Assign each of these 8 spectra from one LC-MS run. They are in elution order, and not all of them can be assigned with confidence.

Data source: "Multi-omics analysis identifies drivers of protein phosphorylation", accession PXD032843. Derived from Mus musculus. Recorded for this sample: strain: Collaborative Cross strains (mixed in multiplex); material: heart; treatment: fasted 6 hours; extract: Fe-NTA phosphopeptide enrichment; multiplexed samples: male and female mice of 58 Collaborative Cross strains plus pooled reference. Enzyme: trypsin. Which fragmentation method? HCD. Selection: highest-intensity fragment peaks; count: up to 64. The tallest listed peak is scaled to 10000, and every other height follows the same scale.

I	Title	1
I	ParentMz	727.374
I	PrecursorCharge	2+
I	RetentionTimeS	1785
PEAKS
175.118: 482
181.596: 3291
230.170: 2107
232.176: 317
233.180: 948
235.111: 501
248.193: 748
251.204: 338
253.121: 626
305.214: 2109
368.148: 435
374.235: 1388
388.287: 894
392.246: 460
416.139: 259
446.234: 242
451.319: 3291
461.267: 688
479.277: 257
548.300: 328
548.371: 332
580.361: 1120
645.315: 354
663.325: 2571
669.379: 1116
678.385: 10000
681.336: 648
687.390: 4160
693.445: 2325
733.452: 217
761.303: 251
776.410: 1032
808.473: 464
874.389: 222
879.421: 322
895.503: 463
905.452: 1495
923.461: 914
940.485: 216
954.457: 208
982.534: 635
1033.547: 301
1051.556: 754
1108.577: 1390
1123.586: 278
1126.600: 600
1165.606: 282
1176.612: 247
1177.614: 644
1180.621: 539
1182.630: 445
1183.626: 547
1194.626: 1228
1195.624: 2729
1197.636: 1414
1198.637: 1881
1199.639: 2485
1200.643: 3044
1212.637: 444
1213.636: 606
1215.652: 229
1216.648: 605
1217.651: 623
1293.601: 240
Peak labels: 451.319 = y1 +K[TMTpro], 580.361 = y2 +E, 693.445 = y3 +L, 808.473 = y4 +D, 895.503 = y5 +S, 982.534 = y6 +S, 761.303 = b4, 874.389 = b5 +L, 461.267 = b2-H3PO4, 548.300 = b3-H3PO4, 663.325 = b4-H3PO4, 776.410 = b5-H3PO4, 905.452 = b6-H3PO4, 678.385 = precursor-H3PO4^2+, 305.214 = intact tag
Peptide matches: {"[TMTpro]-S[Phospho]SSDLEK[TMTpro]": "70%", "[TMTpro]-SS[Phospho]SDLEK[TMTpro]": "15%", "[TMTpro]-SSS[Phospho]DLEK[TMTpro]": "10%"}
Positional isomers that this scan does not fully resolve.
Neutral mass: 1452.733 Da

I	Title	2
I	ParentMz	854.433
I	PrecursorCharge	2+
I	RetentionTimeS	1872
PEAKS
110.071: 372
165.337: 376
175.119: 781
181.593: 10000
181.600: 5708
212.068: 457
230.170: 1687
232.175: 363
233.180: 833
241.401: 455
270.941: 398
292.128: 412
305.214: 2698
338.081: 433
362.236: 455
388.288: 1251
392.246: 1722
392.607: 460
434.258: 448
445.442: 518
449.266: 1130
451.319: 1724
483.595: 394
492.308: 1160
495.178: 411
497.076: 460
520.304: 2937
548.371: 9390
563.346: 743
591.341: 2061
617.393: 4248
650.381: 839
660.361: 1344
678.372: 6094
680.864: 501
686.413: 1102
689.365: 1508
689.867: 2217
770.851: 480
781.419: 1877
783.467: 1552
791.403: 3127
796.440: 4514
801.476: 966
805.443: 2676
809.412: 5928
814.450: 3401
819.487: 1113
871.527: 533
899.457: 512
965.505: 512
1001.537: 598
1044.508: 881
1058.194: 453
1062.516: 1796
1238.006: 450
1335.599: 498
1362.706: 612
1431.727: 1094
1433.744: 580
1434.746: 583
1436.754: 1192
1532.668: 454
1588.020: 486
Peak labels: 451.319 = y1 +K[TMTpro], 548.371 = y2 +P, 899.457 = y5 +PSS[Phospho], 392.246 = b1 +[TMTpro]-S, 449.266 = b2 +G, 520.304 = b3 +A, 591.341 = b4 +A, 678.372 = b5 +S, 809.412 = b6 +M, 617.393 = y3-H3PO4, 801.476 = y5-H3PO4, 660.361 = b5-H2O, 791.403 = b6-H2O, 1062.516 = b9-H3PO4, 492.308 = a3, 563.346 = a4, 650.381 = a5, 781.419 = a6, 805.443 = precursor-H3PO4^2+, 305.214 = intact tag
Peptide matches: {"[TMTpro]-SGAASMPSS[Phospho]PK[TMTpro]": "95%"}
Modifications: a TMTpro tag on the N-terminus, phosphorylation on S9 and a TMTpro tag on K11 | Matched intensity: 50% | Neutral mass: 1706.851 Da

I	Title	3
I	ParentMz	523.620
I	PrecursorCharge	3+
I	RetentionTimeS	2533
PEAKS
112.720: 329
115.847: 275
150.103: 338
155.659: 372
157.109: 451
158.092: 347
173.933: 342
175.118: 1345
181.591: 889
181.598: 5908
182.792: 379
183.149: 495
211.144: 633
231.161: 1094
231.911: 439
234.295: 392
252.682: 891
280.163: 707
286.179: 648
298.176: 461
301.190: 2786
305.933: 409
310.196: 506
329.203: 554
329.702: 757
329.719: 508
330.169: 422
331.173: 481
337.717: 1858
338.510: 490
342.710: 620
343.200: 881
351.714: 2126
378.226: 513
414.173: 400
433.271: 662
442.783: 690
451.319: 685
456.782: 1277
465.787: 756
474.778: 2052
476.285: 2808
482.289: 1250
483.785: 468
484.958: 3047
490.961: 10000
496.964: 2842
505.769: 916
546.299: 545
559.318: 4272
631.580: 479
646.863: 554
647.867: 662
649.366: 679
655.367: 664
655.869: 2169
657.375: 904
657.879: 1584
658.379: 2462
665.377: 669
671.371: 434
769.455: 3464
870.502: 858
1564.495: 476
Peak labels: 175.118 = y1 +R, 559.318 = y5, 280.163 = y5^2+, 769.455 = y7 +PL, 870.502 = y8 +T, 231.161 = b1^2+ +[TMTpro]-R, 505.769 = b6^2+, 157.109 = y1-H2O, 158.092 = y1-NH3, 331.173 = y3-H2O, 301.190 = b3-H3PO4^2+, 351.714 = b4-H3PO4^2+, 456.782 = b6-H3PO4^2+, 490.961 = precursor-H3PO4^3+, 298.176 = int(PLS)
Peptide matches: {"[TMTpro]-RAS[Phospho]TPLPLSSR": "95%", "[TMTpro]-RAST[Phospho]PLPLSSR": "5%"}
Positional isomers that this scan does not fully resolve.
Modifications: a TMTpro tag on the N-terminus and phosphorylation on S3 | Matched intensity: 39% | Neutral mass: 1567.838 Da

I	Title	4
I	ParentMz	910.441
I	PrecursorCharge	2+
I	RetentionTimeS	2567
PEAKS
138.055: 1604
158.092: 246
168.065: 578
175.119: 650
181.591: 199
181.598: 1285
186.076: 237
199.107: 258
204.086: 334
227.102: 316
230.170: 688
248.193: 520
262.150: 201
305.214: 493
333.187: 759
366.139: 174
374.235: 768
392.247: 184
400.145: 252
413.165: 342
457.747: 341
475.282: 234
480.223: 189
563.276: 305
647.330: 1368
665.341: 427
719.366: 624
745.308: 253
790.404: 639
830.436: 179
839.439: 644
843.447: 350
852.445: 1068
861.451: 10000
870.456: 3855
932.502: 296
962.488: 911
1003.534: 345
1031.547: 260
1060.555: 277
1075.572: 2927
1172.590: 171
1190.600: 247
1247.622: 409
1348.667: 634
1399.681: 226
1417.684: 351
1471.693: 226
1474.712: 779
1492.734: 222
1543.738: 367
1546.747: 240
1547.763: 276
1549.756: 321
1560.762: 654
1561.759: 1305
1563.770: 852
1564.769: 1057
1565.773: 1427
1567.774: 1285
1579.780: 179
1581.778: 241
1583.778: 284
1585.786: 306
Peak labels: 175.119 = y1 +R, 262.150 = y2 +S, 333.187 = y3 +A, 563.276 = y5 +TE, 719.366 = y7 +GV, 790.404 = y8 +A, 962.488 = y10 +TA, 1075.572 = y11 +I, 1190.600 = y12 +D, 1247.622 = y13 +G, 1348.667 = y14 +T, 745.308 = b4, 158.092 = y1-NH3, 1172.590 = y12-H2O, 475.282 = b2-H3PO4, 647.330 = b4-H3PO4, 932.502 = b7-H3PO4, 1003.534 = b8-H3PO4, 1060.555 = b9-H3PO4, 305.214 = intact tag
Peptide matches: {"[TMTpro]-S[Phospho]TGDITAAGVTEASR": "95%"}
Modifications: a TMTpro tag on the N-terminus and phosphorylation on S1 | Matched intensity: 25% | Neutral mass: 1818.867 Da

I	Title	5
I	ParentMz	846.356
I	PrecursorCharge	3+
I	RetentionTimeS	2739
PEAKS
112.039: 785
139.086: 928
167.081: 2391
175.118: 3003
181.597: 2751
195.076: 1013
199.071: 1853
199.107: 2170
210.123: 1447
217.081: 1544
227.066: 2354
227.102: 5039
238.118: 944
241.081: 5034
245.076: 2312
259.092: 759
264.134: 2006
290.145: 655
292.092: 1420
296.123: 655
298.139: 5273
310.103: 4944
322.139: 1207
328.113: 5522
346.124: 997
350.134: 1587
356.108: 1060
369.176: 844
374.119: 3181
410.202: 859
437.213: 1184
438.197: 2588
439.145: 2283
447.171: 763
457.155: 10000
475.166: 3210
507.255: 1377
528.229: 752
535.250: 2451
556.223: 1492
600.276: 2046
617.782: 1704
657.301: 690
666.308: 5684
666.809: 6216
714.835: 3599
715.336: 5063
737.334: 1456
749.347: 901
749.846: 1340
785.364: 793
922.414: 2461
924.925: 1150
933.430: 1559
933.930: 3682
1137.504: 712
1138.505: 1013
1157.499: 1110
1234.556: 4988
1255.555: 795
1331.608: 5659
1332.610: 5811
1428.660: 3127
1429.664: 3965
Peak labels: 175.118 = y1 +R, 290.145 = y2 +D, 437.213 = y3 +F, 600.276 = y4 +Y, 737.334 = y5 +H, 922.414 = y7 +GQ, 1137.504 = y9 +SQ, 1234.556 = y10 +P, 617.782 = y10^2+, 1331.608 = y11 +P, 666.308 = y11^2+, 1428.660 = y12 +P, 714.835 = y12^2+, 259.092 = b2 +[Acetyl]-SE, 374.119 = b3 +D, 475.166 = b4 +T, 657.301 = y11-H2O^2+, 749.347 = y13-H3PO4^2+, 933.430 = y17-H3PO4^2+, 241.081 = b2-H2O, 356.108 = b3-H2O, 457.155 = b4-H2O, 556.223 = b5-H2O, 346.124 = a3, 447.171 = a4, 199.071 = int(DT-H2O), 199.107 = int(PE-CO), 217.081 = int(DT), 227.066 = int(ED-H2O), 227.102 = int(PE), 245.076 = int(ED), 298.139 = int(PEA), 369.176 = int(PEAA), 410.202 = int(PPSQ), 507.255 = int(PPPSQ), 666.809 = y11^2+ iso1, 715.336 = y12^2+ iso1, 749.846 = y13-H3PO4^2+ iso1, 1332.610 = y11 iso1, 1429.664 = y12 iso1
Peptide matches: {"[Acetyl]-SEDTVPEAAS[Phospho]PPPSQGQHYFDR": "99%"}
Modifications: acetylation on the N-terminus and phosphorylation on S10 | Matched intensity: 72% | Neutral mass: 2536.046 Da

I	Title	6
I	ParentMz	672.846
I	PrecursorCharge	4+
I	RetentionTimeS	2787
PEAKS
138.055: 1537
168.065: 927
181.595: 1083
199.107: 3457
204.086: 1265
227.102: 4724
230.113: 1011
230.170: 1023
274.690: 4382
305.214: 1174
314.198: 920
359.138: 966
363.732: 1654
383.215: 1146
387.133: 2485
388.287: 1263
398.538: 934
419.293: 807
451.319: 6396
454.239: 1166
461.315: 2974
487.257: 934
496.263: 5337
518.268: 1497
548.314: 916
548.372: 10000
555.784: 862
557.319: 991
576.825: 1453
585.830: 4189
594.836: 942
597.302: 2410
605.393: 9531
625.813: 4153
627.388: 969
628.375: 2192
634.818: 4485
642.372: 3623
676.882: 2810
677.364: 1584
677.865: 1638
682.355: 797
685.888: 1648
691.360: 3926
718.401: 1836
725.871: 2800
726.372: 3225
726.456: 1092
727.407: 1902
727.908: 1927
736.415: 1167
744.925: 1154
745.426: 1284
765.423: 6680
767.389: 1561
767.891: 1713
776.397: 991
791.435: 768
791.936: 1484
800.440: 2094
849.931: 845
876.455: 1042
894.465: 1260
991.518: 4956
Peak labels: 451.319 = y1 +K[TMTpro], 548.372 = y2 +P, 274.690 = y2^2+, 605.393 = y3 +G, 765.423 = y4 +C[Carbamidomethyl], 383.215 = y4^2+, 894.465 = y5 +E, 991.518 = y6 +P, 496.263 = y6^2+, 461.315 = b1 +[TMTpro]-R, 555.784 = b7^2+, 634.818 = b9^2+ +TG, 691.360 = b10^2+ +L, 876.455 = y5-H2O, 487.257 = y6-H2O^2+, 627.388 = b3-H3PO4, 314.198 = b3-H3PO4^2+, 726.456 = b4-H3PO4, 363.732 = b4-H3PO4^2+, 454.239 = b5-H2O^2+, 518.268 = b6-H2O^2+, 557.319 = b8-H3PO4^2+, 597.302 = b8-H2O^2+, 585.830 = b9-H3PO4^2+, 625.813 = b9-H2O^2+, 642.372 = b10-H3PO4^2+, 682.355 = b10-H2O^2+, 685.888 = b11-H3PO4^2+, 725.871 = b11-H2O^2+, 736.415 = b12-H3PO4^2+, 776.397 = b12-H2O^2+, 800.440 = b13-H3PO4^2+, 199.107 = int(PE-CO), 227.102 = int(PE), 230.113 = int(TQ), 387.133 = int(PEC[Carbamidomethyl]), 305.214 = intact tag, 726.372 = b11-H2O^2+ iso1
Peptide matches: {"[TMTpro]-RPS[Phospho]VTQGTGLSTQPEC[Carbamidomethyl]GPK[TMTpro]": "95%"}
Modifications: a TMTpro tag on the N-terminus, phosphorylation on S3, carbamidomethylation on C16 and a TMTpro tag on K19 | Matched intensity: 76% | Neutral mass: 2687.355 Da

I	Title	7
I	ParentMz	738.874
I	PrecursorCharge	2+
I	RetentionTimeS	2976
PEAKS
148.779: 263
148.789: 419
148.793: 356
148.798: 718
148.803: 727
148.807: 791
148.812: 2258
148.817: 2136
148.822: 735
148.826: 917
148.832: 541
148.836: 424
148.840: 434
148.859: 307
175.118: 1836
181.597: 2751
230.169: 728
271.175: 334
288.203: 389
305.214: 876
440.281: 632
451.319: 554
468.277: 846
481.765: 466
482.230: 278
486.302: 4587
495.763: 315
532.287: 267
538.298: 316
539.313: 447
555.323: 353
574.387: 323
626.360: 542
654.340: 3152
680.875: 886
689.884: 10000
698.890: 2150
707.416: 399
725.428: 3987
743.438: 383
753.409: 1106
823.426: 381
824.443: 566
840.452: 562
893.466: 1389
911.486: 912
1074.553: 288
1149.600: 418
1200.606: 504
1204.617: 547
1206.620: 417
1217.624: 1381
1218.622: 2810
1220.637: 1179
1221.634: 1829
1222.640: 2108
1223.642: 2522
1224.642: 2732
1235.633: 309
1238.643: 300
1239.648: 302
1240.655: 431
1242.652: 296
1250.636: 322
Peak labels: 175.118 = y1 +R, 288.203 = y2 +L, 486.302 = y4 +PT, 468.277 = b1 +[TMTpro]-Y, 539.313 = b2 +A, 654.340 = b3 +D, 753.409 = b4 +V, 824.443 = b5 +A, 271.175 = y2-NH3, 555.323 = y5-H3PO4, 626.360 = y6-H3PO4, 725.428 = y7-H3PO4, 840.452 = y8-H3PO4, 911.486 = y9-H3PO4, 893.466 = b6-H3PO4, 440.281 = a1, 689.884 = precursor-H3PO4^2+, 305.214 = intact tag
Peptide matches: {"[TMTpro]-YADVAS[Phospho]PTLR": "99%"}
Modifications: a TMTpro tag on the N-terminus and phosphorylation on S6 | Matched intensity: 45% | Neutral mass: 1475.733 Da

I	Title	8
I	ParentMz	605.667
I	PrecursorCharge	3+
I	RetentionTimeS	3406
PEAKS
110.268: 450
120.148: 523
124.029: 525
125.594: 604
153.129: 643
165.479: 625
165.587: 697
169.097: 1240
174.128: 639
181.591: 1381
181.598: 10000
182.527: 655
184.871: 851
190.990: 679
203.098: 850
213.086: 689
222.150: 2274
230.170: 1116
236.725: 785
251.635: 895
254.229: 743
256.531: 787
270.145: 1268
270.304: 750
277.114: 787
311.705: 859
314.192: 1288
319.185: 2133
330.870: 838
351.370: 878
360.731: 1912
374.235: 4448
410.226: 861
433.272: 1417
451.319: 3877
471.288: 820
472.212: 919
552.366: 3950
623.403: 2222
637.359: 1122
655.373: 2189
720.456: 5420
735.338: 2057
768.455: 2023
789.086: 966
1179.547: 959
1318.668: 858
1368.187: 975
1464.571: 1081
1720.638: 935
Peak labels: 451.319 = y1 +K[TMTpro], 552.366 = y2 +T, 623.403 = y3 +A, 720.456 = y4 +P, 360.731 = y4^2+, 472.212 = b1 +[TMTpro]-S[Phospho], 471.288 = b2-H3PO4, 655.373 = b4-H3PO4, 735.338 = b4-H2O, 768.455 = b5-H3PO4, 270.145 = int(TPA)
Peptide matches: {"[TMTpro]-S[Phospho]PPSLQTPATK[TMTpro]": "99%"}
Modifications: a TMTpro tag on the N-terminus, phosphorylation on S1 and a TMTpro tag on K11 | Matched intensity: 35% | Neutral mass: 1813.979 Da